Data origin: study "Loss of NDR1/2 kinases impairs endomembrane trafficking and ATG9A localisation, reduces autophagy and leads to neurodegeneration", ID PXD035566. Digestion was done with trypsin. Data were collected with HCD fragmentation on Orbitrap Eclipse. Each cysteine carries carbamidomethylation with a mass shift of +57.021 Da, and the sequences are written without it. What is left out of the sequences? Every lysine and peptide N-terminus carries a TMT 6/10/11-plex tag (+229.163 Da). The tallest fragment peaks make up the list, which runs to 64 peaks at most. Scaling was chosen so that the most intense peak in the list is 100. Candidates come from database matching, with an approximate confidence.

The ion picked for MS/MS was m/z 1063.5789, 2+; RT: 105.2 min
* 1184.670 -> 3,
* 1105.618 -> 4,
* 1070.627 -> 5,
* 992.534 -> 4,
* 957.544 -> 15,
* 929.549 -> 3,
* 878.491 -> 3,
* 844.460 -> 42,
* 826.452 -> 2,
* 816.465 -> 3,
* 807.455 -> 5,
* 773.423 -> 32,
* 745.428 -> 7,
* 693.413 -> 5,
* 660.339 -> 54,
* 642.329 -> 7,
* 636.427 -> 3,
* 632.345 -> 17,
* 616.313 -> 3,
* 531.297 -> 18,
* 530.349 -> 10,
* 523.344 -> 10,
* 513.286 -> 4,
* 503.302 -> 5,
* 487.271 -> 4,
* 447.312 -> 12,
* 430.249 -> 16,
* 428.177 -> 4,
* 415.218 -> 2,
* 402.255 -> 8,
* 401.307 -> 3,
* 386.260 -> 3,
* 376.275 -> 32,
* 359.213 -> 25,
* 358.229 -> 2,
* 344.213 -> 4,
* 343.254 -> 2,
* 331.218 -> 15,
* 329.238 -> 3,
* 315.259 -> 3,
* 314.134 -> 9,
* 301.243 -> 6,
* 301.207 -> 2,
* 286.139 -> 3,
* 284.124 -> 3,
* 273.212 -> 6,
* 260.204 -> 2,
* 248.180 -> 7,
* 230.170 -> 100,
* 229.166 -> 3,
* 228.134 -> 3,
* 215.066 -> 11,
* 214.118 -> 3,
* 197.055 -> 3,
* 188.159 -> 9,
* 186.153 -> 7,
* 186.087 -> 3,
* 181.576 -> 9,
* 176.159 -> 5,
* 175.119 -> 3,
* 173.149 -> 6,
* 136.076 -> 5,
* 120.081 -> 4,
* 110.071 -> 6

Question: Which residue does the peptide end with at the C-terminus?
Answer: It is lysine (K).

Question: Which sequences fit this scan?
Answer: EATEIAILNANYM[+15.9949]AK 99%

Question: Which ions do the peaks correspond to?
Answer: 376.275 -> y(1) | 447.312 -> y(2) | 359.213 -> b(1) | 430.249 -> b(2) | 531.297 -> b(3) | 660.339 -> b(4) | 773.423 -> b(5) | 844.460 -> b(6) | 957.544 -> b(7) | 1070.627 -> b(8) | 1184.670 -> b(9) | 530.349 -> y(3)-CH4SO | 693.413 -> y(4)-CH4SO | 807.455 -> y(5)-CH4SO | 878.491 -> y(6)-CH4SO | 992.534 -> y(7)-CH4SO | 1105.618 -> y(8)-CH4SO | 513.286 -> b(3)-H2O | 642.329 -> b(4)-H2O | 826.452 -> b(6)-H2O | 331.218 -> a(1) | 402.255 -> a(2) | 503.302 -> a(3) | 632.345 -> a(4) | 745.428 -> a(5) | 816.465 -> a(6) | 929.549 -> a(7) | 186.087 -> int. NA | 228.134 -> int. LN | 415.218 -> int. ATEI | 136.076 -> Y immonium | 230.170 -> tag ion

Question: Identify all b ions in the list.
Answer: b1, b2, b3, b4, b5, b6, b7, b8 and b9.